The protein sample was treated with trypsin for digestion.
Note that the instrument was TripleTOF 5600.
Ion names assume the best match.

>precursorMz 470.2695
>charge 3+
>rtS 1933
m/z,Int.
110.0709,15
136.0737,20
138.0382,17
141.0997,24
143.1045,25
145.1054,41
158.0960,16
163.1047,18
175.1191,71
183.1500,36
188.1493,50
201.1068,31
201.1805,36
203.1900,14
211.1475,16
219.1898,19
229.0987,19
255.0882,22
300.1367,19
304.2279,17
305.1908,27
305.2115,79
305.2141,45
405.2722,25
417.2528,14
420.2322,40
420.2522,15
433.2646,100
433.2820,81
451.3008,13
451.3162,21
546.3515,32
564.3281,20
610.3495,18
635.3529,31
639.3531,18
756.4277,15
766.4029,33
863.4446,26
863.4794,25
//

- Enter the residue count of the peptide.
  Residue count: 9.

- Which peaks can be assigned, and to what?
  175.1191 [y1], 417.2528 [y3], 635.3529 [y5], 766.4029 [y6], 863.4446 [y7], 433.2646 [b1], 546.3515 [b2], 756.4277 [b4-H2O], 405.2722 [a1], 300.1367 [int(PMA)], 305.2141 [cleaved tag]

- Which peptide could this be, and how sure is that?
  1) (itraq8)-QIPMAFLER - 0.99

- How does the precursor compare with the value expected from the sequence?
  The calculated value is m/z 470.2690, and the resulting error is +1.1 ppm.

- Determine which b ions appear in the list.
  b1 and b2.